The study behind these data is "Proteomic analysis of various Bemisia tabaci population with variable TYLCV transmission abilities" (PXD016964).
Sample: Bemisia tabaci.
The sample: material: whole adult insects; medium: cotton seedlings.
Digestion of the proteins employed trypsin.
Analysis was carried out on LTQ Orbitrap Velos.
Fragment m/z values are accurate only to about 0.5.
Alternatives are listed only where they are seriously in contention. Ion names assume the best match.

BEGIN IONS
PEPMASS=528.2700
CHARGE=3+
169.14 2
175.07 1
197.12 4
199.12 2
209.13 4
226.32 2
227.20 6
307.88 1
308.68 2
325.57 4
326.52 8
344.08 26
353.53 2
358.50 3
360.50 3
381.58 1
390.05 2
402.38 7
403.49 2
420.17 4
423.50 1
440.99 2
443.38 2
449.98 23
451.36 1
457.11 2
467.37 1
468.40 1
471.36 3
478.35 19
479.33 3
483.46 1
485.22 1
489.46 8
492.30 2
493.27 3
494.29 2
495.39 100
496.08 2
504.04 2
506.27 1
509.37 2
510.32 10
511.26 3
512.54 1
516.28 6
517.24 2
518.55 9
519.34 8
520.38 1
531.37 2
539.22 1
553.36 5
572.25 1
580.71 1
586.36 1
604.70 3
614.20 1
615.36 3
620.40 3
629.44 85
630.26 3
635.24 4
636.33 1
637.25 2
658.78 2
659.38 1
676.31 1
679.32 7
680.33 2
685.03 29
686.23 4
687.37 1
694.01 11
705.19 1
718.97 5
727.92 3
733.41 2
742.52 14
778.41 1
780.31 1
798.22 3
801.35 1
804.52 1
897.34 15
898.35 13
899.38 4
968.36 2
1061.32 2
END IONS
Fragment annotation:
478.35,y(4)
615.36,y(5)
344.08,y(6)^2+
449.98,y(8)^2+
1061.32,y(9)
629.44,y(11)^2+
694.01,y(12)^2+
742.52,y(13)^2+
495.39,y(13)^3+
197.12,b(2)
897.34,b(8)
968.36,b(9)
553.36,b(10)^2+
718.97,b(13)^2+
685.03,y(12)-H2O^2+ or b(6)
479.33,y(4) isotope
Leading candidate: VPEPVYPDAHPAYK
Confidence: 99%
Other contenders: none close
Elemental formula: C75H107N17O21
Calculated mass: 1581.7827 Da
Share of listed intensity explained: 63%
Cleavages seen: 9 of 13
Protein: Cuticular protein (BEMITA_LOCUS4203, A0A9P0G1F7)
Position in protein: 37-50
Neutral mass: 1581.788 Da
Residues the ladder does not order: P4-V5, P7-D8, P11-Y13